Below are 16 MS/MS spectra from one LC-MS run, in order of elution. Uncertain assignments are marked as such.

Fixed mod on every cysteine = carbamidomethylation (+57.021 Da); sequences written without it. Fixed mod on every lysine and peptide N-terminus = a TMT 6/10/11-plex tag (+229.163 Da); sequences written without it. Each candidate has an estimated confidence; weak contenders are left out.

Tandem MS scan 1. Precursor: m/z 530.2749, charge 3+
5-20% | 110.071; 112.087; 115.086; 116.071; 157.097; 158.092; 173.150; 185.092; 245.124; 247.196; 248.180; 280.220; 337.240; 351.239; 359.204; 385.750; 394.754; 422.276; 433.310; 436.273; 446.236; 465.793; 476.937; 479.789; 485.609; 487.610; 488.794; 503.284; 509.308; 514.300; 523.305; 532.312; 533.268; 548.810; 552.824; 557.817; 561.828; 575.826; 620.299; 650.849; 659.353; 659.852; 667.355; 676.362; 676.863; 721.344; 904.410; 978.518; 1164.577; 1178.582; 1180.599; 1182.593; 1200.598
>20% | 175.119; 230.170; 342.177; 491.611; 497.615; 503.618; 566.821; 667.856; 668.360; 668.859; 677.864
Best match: KGGS(ph)TSSSPSR
Est. probability: 95%
Other contenders: KGGST(ph)SSSPSR (5%)
Too few site-determining ions to place the modification firmly.
Fragment ions for the leading candidate:
- 175.119: y1
- 359.204: y3
- 446.236: y4
- 533.268: y5
- 620.299: y6
- 721.344: y7
- 351.239: b3^2+
- 158.092: y1-NH3
- 245.124: y2-NH3
- 342.177: y3-NH3
- 904.410: y10-H3PO4
- 385.750: b4-H3PO4^2+
- 436.273: b5-H3PO4^2+
- 479.789: b6-H3PO4^2+
- 523.305: b7-H3PO4^2+
- 566.821: b8-H3PO4^2+
- 497.615: parent-H3PO4^3+
- 112.087: immonium R-NH3
- 230.170: tag ion

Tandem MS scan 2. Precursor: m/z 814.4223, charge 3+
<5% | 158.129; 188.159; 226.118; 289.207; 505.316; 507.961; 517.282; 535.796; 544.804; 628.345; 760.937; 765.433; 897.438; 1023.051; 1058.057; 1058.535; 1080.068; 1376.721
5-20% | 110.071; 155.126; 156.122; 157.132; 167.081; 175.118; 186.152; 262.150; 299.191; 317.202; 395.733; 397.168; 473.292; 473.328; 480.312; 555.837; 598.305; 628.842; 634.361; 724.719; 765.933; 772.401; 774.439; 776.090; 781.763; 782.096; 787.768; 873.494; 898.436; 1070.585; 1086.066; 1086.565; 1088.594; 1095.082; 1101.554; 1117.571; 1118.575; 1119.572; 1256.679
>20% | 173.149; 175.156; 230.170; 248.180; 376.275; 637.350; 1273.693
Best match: S(ph)PSDKDPSLGEREEK
Est. probability: 95%
Fragment ions:
- 376.275: y1
- 505.316: y2
- 634.361: y3
- 395.733: y4^2+
- 1273.693: y9
- 637.350: y9^2+
- 873.494: y11^2+
- 1023.051: y14^2+
- 397.168: b1
- 628.345: y9-H2O^2+
- 628.842: y9-NH3^2+
- 598.305: b4-H3PO4
- 1070.585: b6-H3PO4
- 535.796: b6-H3PO4^2+
- 781.763: parent-H3PO4^3+
- 772.401: int. PSDKD
- 230.170: tag ion
- 782.096: parent-H3PO4^3+ 13C

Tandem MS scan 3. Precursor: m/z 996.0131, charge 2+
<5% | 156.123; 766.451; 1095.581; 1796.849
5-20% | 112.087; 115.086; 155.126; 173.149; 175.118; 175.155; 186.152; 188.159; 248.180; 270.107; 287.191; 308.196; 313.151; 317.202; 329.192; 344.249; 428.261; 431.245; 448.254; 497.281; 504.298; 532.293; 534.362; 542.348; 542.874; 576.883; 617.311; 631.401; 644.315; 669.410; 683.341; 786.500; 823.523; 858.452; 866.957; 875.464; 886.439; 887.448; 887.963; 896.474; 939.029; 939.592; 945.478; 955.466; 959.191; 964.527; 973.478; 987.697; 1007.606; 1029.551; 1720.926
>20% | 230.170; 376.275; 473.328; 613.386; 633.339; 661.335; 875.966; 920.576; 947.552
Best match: SNTEPQSPPIAS(ph)PK
Est. probability: 99%
Fragment ions:
- 376.275: y1
- 473.328: y2
- 317.202: b1
- 431.245: b2
- 532.293: b3
- 661.335: b4
- 886.439: b6
- 973.478: b7
- 542.348: y3-H3PO4
- 613.386: y4-H3PO4
- 823.523: y6-H3PO4
- 920.576: y7-H3PO4
- 1007.606: y8-H3PO4
- 955.466: b7-H2O
- 504.298: a3
- 633.339: a4
- 858.452: a6
- 945.478: a7
- 308.196: int. PPI
- 313.151: int. PQS
- 230.170: tag ion

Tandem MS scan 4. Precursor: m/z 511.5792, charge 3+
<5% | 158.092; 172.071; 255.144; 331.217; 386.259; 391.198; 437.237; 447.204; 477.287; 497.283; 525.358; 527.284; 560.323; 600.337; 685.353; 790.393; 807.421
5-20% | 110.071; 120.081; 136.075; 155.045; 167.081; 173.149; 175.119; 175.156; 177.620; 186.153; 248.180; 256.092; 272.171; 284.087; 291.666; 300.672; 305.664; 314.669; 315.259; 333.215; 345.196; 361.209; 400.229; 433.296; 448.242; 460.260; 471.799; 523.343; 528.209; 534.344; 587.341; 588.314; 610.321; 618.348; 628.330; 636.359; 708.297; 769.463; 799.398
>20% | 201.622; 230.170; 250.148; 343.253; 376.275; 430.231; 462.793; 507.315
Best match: MS(ph)PTGNEMK
Est. probability: 99%
Fragment ions:
- 376.275: y1
- 507.315: y2
- 636.359: y3
- 807.421: y5
- 361.209: b1
- 528.209: b2
- 618.348: y3-H2O
- 790.393: y5-NH3
- 430.231: b2-H3PO4
- 527.284: b3-H3PO4
- 628.330: b4-H3PO4
- 708.297: b4-H2O
- 685.353: b5-H3PO4
- 799.398: b6-H3PO4
- 333.215: a1
- 230.170: tag ion

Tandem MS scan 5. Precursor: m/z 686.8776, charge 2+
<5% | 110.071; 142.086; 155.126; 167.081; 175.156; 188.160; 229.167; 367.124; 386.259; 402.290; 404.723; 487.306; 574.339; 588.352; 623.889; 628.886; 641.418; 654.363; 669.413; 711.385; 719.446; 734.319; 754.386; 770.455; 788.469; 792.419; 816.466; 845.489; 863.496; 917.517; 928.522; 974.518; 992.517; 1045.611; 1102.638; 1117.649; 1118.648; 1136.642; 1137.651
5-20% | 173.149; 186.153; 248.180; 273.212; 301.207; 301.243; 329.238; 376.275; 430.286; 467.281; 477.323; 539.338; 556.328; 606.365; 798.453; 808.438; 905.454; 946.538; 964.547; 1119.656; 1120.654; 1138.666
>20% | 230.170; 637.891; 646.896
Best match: VTGS(ph)LETK
Est. probability: 99%
Fragment ions:
- 376.275: y1
- 477.323: y2
- 606.365: y3
- 719.446: y4
- 329.238: b1
- 430.286: b2
- 487.306: b3
- 588.352: y3-H2O
- 788.469: y5-H3PO4
- 845.489: y6-H3PO4
- 946.538: y7-H3PO4
- 556.328: b4-H3PO4
- 669.413: b5-H3PO4
- 798.453: b6-H3PO4
- 301.243: a1
- 402.290: a2
- 637.891: parent-H3PO4^2+
- 230.170: tag ion

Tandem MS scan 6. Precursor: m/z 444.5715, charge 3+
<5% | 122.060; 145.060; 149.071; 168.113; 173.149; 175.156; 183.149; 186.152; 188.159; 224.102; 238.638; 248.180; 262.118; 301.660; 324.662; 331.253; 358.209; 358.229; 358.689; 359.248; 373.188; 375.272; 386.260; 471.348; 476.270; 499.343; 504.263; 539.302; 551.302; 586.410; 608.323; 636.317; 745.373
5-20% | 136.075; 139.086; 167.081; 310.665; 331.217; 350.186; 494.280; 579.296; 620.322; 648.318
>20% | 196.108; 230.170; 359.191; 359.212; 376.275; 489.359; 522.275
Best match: EYGS(ph)PLK
Est. probability: 99%
Fragment ions:
- 376.275: y1
- 489.359: y2
- 586.410: y3
- 359.212: b1
- 522.275: b2
- 579.296: b3
- 359.248: y1-NH3
- 471.348: y2-H2O
- 504.263: b2-H2O
- 648.318: b4-H3PO4
- 745.373: b5-H3PO4
- 331.217: a1
- 494.280: a2
- 551.302: a3
- 136.075: immonium Y
- 230.170: tag ion

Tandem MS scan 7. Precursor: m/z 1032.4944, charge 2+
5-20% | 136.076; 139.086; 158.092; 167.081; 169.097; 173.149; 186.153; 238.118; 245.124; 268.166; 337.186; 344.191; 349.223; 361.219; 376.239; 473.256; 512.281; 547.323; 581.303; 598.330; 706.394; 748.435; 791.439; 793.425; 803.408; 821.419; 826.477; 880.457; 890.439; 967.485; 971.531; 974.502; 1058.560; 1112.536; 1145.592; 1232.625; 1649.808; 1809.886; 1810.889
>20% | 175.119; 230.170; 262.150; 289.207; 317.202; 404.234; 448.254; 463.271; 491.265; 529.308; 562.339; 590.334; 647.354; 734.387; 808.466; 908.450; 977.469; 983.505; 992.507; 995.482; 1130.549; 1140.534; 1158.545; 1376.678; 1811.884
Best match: SSSVGSSSSYPIS(ph)PAVSR
Est. probability: 99%
Fragment ions:
- 175.119: y1
- 262.150: y2
- 361.219: y3
- 529.308: y5
- 317.202: b1
- 404.234: b2
- 491.265: b3
- 590.334: b4
- 647.354: b5
- 734.387: b6
- 821.419: b7
- 908.450: b8
- 995.482: b9
- 1158.545: b10
- 158.092: y1-NH3
- 245.124: y2-NH3
- 344.191: y3-NH3
- 512.281: y5-NH3
- 598.330: y6-H3PO4
- 808.466: y8-H3PO4
- 971.531: y9-H3PO4
- 1058.560: y10-H3PO4
- 1145.592: y11-H3PO4
- 1232.625: y12-H3PO4
- 1376.678: y14-H3PO4
- 1649.808: y17-H3PO4
- 473.256: b3-H2O
- 803.408: b7-H2O
- 890.439: b8-H2O
- 977.469: b9-H2O
- 1140.534: b10-H2O
- 289.207: a1
- 376.239: a2
- 463.271: a3
- 562.339: a4
- 706.394: a6
- 793.425: a7
- 880.457: a8
- 967.485: a9
- 1130.549: a10
- 983.505: parent-H3PO4^2+
- 169.097: int. PA
- 268.166: int. PAV
- 136.076: immonium Y
- 230.170: tag ion

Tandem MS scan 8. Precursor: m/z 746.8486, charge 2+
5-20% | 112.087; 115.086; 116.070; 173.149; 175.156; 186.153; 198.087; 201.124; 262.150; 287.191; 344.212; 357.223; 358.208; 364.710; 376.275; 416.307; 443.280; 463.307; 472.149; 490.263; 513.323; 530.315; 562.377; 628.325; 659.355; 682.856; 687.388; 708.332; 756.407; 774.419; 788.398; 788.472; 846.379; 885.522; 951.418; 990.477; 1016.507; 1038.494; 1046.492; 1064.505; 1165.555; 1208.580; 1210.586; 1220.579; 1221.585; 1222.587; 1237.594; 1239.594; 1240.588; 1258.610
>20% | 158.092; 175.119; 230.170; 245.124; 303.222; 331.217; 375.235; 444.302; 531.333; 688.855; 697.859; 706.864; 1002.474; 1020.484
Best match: TLSSS(ph)SMDLSR
Est. probability: 75%
Other contenders: TLSS(ph)SSMDLSR (15%); TLS(ph)SSSMDLSR (5%)
Too few site-determining ions to place the modification firmly.
Fragment ions for the leading candidate:
- 175.119: y1
- 262.150: y2
- 375.235: y3
- 490.263: y4
- 708.332: y6
- 331.217: b1
- 444.302: b2
- 531.333: b3
- 158.092: y1-NH3
- 245.124: y2-NH3
- 357.223: y3-H2O
- 358.208: y3-NH3
- 951.418: y9-H3PO4
- 1064.505: y10-H3PO4
- 513.323: b3-H2O
- 687.388: b5-H3PO4
- 774.419: b6-H3PO4
- 1020.484: b8-H3PO4
- 303.222: a1
- 416.307: a2
- 697.859: parent-H3PO4^2+
- 201.124: int. LS
- 112.087: immonium R-NH3
- 230.170: tag ion

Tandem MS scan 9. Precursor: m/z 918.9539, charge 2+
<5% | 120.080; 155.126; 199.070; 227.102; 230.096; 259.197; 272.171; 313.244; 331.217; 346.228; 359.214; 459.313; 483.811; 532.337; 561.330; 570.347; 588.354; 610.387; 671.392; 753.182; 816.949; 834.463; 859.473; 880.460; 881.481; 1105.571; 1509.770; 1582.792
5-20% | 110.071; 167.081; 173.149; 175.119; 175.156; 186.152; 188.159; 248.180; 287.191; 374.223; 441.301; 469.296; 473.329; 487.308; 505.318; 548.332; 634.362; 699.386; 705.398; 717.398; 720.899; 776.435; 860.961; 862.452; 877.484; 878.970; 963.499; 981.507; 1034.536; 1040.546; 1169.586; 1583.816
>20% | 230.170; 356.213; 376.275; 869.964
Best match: GSIT(ph)EYTAAEEK
Est. probability: 70%
Other contenders: GS(ph)ITEYTAAEEK (20%); GSITEYT(ph)AAEEK (5%)
Too few site-determining ions to place the modification firmly.
Fragment ions for the leading candidate:
- 376.275: y1
- 505.318: y2
- 634.362: y3
- 705.398: y4
- 776.435: y5
- 877.484: y6
- 1040.546: y7
- 1169.586: y8
- 287.191: b1
- 374.223: b2
- 487.308: b3
- 859.473: y6-H2O
- 356.213: b2-H2O
- 469.296: b3-H2O
- 570.347: b4-H3PO4
- 699.386: b5-H3PO4
- 862.452: b6-H3PO4
- 963.499: b7-H3PO4
- 1034.536: b8-H3PO4
- 1105.571: b9-H3PO4
- 259.197: a1
- 346.228: a2
- 459.313: a3
- 869.964: parent-H3PO4^2+
- 230.170: tag ion

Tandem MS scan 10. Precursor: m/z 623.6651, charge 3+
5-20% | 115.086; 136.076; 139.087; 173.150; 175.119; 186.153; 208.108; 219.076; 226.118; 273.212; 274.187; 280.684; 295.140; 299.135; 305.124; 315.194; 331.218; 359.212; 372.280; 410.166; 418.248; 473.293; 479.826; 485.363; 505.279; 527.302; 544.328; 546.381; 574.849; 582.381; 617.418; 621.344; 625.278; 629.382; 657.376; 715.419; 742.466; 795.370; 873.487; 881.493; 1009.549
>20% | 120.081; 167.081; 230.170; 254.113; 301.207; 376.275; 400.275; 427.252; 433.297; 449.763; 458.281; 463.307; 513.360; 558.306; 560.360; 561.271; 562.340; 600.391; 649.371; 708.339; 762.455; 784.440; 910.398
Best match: AVLSDS(ph)PQLSEGK
Est. probability: 99%
Fragment ions:
- 376.275: y1
- 433.297: y2
- 562.340: y3
- 649.371: y4
- 762.455: y5
- 301.207: b1
- 400.275: b2
- 513.360: b3
- 600.391: b4
- 715.419: b5
- 544.328: y3-H2O
- 873.487: y6-NH3
- 582.381: b4-H2O
- 784.440: b6-H3PO4
- 881.493: b7-H3PO4
- 1009.549: b8-H3PO4
- 273.212: a1
- 372.280: a2
- 485.363: a3
- 226.118: int. PQ
- 230.170: tag ion

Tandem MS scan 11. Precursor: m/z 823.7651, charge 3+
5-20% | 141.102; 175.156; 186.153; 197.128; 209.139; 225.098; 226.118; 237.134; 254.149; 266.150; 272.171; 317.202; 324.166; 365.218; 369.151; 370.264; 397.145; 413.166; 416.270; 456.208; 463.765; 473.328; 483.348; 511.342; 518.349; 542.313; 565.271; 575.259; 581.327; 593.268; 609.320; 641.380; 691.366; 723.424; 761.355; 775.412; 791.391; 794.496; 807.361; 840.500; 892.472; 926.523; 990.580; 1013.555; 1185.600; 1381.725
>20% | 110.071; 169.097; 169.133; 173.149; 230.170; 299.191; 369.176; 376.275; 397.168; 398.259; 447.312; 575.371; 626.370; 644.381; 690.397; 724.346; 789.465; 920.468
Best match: S(ph)VIDPVPAPVGDSHVDGAAK
Est. probability: 99%
Fragment ions:
- 376.275: y1
- 447.312: y2
- 518.349: y3
- 575.371: y4
- 690.397: y5
- 789.465: y6
- 926.523: y7
- 463.765: y7^2+
- 1013.555: y8
- 1381.725: y12
- 691.366: y12^2+
- 775.412: y14^2+
- 397.168: b1
- 609.320: b3
- 724.346: b4
- 920.468: b6
- 1185.600: b9
- 398.259: b2-H3PO4
- 511.342: b3-H3PO4
- 626.370: b4-H3PO4
- 723.424: b5-H3PO4
- 990.580: b8-H3PO4
- 369.176: a1
- 581.327: a3
- 892.472: a6
- 141.102: int. PA-CO
- 169.097: int. PA
- 169.133: int. PV-CO
- 197.128: int. PV
- 209.139: int. HV-CO
- 225.098: int. SH
- 237.134: int. HV
- 254.149: int. PVG
- 266.150: int. PAP
- 324.166: int. SHV
- 365.218: int. PVPA
- 397.145: int. GDSH
- 456.208: int. PVGDS
- 593.268: int. PVGDSH
- 110.071: immonium H
- 230.170: tag ion

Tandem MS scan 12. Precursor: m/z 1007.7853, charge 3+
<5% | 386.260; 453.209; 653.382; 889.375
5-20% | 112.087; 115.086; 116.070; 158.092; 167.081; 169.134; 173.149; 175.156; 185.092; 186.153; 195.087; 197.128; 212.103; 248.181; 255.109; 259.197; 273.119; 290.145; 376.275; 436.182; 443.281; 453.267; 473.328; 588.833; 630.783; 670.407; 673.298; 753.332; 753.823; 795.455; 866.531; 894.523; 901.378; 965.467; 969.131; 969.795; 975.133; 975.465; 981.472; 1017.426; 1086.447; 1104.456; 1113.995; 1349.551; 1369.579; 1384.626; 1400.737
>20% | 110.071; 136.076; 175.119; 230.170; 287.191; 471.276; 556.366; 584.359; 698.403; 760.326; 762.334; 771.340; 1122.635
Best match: GPSLNPVLDYDHGS(ph)RSQESGYYDR
Est. probability: 75%
Other contenders: GPSLNPVLDYDHGSRS(ph)QESGYYDR (10%)
Too few site-determining ions to place the modification firmly.
Fragment ions for the leading candidate:
- 175.119: y1
- 290.145: y2
- 453.209: y3
- 673.298: y5
- 760.326: y6
- 889.375: y7
- 1017.426: y8
- 1104.456: y9
- 630.783: y10^2+
- 287.191: b1
- 471.276: b3
- 584.359: b4
- 698.403: b5
- 795.455: b6
- 894.523: b7
- 1122.635: b9
- 158.092: y1-NH3
- 273.119: y2-NH3
- 436.182: y3-NH3
- 1086.447: y9-H2O
- 762.334: y13-H3PO4^2+
- 901.378: y15-H3PO4^2+
- 453.267: b3-H2O
- 259.197: a1
- 443.281: a3
- 556.366: a4
- 670.407: a5
- 866.531: a7
- 975.133: parent-H3PO4^3+
- 167.081: int. PS-H2O
- 169.134: int. PV-CO
- 185.092: int. PS
- 195.087: int. HG
- 197.128: int. PV
- 212.103: int. NP
- 110.071: immonium H
- 112.087: immonium R-NH3
- 136.076: immonium Y
- 230.170: tag ion
- 975.465: parent-H3PO4^3+ 13C

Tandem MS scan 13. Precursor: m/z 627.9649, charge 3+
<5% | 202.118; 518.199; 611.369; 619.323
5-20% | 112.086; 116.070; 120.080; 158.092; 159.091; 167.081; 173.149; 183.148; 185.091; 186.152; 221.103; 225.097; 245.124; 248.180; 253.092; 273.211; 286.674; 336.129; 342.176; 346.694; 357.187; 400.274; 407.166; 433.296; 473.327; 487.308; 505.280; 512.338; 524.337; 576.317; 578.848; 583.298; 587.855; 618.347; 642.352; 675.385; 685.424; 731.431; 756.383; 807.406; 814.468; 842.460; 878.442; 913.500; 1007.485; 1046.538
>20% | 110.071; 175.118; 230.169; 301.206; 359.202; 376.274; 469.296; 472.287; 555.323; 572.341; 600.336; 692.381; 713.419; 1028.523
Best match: AVS(ph)MLEADHM(ox)LPSR
Est. probability: 99%
Fragment ions:
- 175.118: y1
- 359.202: y3
- 472.287: y4
- 619.323: y5
- 756.383: y6
- 301.206: b1
- 400.274: b2
- 158.092: y1-NH3
- 245.124: y2-NH3
- 342.176: y3-NH3
- 555.323: y5-CH4SO
- 692.381: y6-CH4SO
- 807.406: y7-CH4SO
- 878.442: y8-CH4SO
- 1007.485: y9-CH4SO
- 469.296: b3-H3PO4
- 600.336: b4-H3PO4
- 713.419: b5-H3PO4
- 842.460: b6-H3PO4
- 913.500: b7-H3PO4
- 1028.523: b8-H3PO4
- 583.298: b9-H3PO4^2+
- 273.211: a1
- 167.081: int. PS-H2O
- 185.091: int. PS
- 225.097: int. DH-CO
- 253.092: int. DH
- 110.071: immonium H
- 112.086: immonium R-NH3
- 230.169: tag ion

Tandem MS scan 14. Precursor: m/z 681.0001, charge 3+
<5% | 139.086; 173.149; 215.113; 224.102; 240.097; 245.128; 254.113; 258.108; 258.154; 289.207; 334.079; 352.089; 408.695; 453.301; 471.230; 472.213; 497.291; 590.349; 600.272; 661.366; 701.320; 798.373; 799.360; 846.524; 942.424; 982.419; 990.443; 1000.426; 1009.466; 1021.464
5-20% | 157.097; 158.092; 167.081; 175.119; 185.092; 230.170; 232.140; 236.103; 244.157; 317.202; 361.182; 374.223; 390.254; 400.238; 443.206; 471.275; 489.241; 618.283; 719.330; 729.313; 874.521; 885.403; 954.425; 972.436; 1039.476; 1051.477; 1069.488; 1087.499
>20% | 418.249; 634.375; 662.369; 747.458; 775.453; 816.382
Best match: STPFIVPSS(ph)PTEQEGR
Est. probability: 98%
Fragment ions:
- 175.119: y1
- 232.140: y2
- 361.182: y3
- 489.241: y4
- 618.283: y5
- 719.330: y6
- 816.382: y7
- 408.695: y7^2+
- 317.202: b1
- 418.249: b2
- 662.369: b4
- 775.453: b5
- 874.521: b6
- 158.092: y1-NH3
- 215.113: y2-NH3
- 471.230: y4-H2O
- 472.213: y4-NH3
- 600.272: y5-H2O
- 701.320: y6-H2O
- 798.373: y7-H2O
- 799.360: y7-NH3
- 885.403: y8-H3PO4
- 443.206: y8-H3PO4^2+
- 972.436: y9-H3PO4
- 1069.488: y10-H3PO4
- 400.238: b2-H2O
- 497.291: b3-H2O
- 289.207: a1
- 390.254: a2
- 634.375: a4
- 747.458: a5
- 846.524: a6
- 157.097: int. PS-CO
- 167.081: int. PS-H2O
- 185.092: int. PS
- 240.097: int. EQ-H2O
- 245.128: int. PF
- 258.108: int. EQ
- 334.079: int. PSS(ph)-H2O
- 352.089: int. PSS(ph)
- 230.170: tag ion

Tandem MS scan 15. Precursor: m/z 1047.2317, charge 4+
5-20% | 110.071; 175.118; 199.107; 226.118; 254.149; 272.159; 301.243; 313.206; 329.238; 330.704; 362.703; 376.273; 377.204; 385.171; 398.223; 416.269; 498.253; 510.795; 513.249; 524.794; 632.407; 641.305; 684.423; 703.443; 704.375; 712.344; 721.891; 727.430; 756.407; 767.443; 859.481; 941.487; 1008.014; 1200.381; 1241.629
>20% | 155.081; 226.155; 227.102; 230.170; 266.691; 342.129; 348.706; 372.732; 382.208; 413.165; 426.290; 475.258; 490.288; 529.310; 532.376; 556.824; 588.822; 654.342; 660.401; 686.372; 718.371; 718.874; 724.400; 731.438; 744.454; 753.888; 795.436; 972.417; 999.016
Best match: M(ox)LPHAPGVQMQAIPEDAIPEES(ph)GDEDEDDPDKR
Est. probability: 90%
Fragment ions:
- 175.118: y1
- 532.376: y2
- 266.691: y2^2+
- 744.454: y4
- 372.732: y4^2+
- 859.481: y5
- 377.204: b1
- 490.288: b2
- 724.400: b4
- 362.703: b4^2+
- 795.436: b5
- 398.223: b5^2+
- 475.258: b7^2+
- 524.794: b8^2+
- 588.822: b9^2+
- 654.342: b10^2+
- 718.371: b11^2+
- 753.888: b12^2+
- 727.430: y4-NH3
- 972.417: y15-H3PO4^2+
- 426.290: b2-CH4SO
- 660.401: b4-CH4SO
- 731.438: b5-CH4SO
- 767.443: a5
- 155.081: int. PG
- 199.107: int. PE-CO
- 226.118: int. APG
- 227.102: int. PE
- 254.149: int. PGV
- 342.129: int. PED
- 382.208: int. PGVQ
- 413.165: int. PEDA
- 513.249: int. PGVQM
- 641.305: int. PGVQMQ
- 110.071: immonium H
- 230.170: tag ion
- 718.874: b11^2+ 13C

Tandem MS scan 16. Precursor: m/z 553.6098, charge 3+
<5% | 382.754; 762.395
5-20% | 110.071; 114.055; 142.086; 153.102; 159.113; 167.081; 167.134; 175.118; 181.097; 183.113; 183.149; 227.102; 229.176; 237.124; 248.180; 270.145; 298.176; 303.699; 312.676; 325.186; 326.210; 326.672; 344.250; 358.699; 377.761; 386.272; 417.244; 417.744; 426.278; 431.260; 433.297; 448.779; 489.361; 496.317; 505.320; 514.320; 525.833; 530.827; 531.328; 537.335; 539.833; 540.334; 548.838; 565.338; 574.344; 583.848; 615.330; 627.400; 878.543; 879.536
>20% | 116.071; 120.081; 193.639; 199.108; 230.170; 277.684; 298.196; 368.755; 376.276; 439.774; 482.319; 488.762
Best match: RVS(ph)PLNLSSVT(ph)P
Est. probability: 98%
Fragment ions:
- 116.071: y1
- 386.272: b1
- 193.639: b1^2+
- 326.672: b3^2+
- 488.762: b6^2+
- 199.108: y2-H3PO4
- 298.176: y3-H3PO4
- 277.684: b3-H3PO4^2+
- 326.210: b4-H3PO4^2+
- 382.754: b5-H3PO4^2+
- 878.543: b6-H3PO4
- 439.774: b6-H3PO4^2+
- 496.317: b7-H3PO4^2+
- 539.833: b8-H3PO4^2+
- 325.186: int. PLN
- 230.170: tag ion
- 540.334: b8-H3PO4^2+ 13C

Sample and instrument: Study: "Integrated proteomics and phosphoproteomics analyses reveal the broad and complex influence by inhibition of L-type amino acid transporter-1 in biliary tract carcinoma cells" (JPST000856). Sample from Homo sapiens. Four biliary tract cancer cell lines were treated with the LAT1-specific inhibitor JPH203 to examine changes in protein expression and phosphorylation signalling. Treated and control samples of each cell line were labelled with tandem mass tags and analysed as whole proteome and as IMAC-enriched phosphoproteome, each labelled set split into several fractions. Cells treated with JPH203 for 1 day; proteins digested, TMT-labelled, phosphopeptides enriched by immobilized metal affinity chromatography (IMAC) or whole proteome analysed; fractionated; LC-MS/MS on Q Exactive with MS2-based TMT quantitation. Sample conditions: strain: HuCCT1; material: biliary tract cancer cells; extract: IMAC phosphopeptide enrichment. The protein sample was treated with trypsin for digestion. Mass spectrometer: Q Exactive.